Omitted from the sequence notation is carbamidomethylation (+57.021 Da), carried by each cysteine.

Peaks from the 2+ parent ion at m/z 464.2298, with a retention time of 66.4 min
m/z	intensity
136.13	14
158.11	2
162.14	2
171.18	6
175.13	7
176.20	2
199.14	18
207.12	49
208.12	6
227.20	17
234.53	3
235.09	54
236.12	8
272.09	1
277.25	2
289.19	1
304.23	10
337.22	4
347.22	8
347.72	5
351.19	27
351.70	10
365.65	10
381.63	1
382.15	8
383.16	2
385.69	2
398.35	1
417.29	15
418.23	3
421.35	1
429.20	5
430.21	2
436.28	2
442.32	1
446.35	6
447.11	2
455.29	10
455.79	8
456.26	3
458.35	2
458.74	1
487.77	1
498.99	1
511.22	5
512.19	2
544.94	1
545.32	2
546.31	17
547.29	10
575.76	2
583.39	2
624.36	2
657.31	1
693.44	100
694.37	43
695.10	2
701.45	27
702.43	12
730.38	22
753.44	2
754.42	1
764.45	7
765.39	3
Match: YAFEIER [0.99]
Mods: none
Precursor error: -5.1 ppm
Share of listed intensity explained: 57%
Bonds covered: 6 of 6
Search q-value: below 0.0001
Source protein: Uncharacterized protein (AB1Y20_011128, A0AB34IKY5)
Observed mass: 926.445 Da
Order taken from the database: none
Assignments: {"y1": 175.13, "a2": 207.12, "b2": 235.09, "y2": 304.23, "y5^2": 347.22, "b3": 382.15, "b3 iso1": 383.16, "y3": 417.29, "y3 iso1": 418.23, "prec-H2O^2": 455.29, "b4": 511.22, "b4 iso1": 512.19, "y4": 546.31, "y5": 693.44, "y5 iso1": 694.37, "b6": 753.44, "b6 iso1": 754.42, "y6": 764.45, "y6 iso1": 765.39}

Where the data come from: organism=Prymnesium parvum. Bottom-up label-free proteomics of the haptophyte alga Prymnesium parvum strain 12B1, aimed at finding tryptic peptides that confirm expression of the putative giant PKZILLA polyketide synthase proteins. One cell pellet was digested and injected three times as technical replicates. Experimental condition: strain: 12B1; material: lyophilized cell pellet; extract: tryptic peptides (urea/SDS lysate). The protease here was trypsin. Tandem mass spectra were obtained on Orbitrap Fusion by means of CID fragmentation. MS2 resolution: low (0.5 m/z tolerance).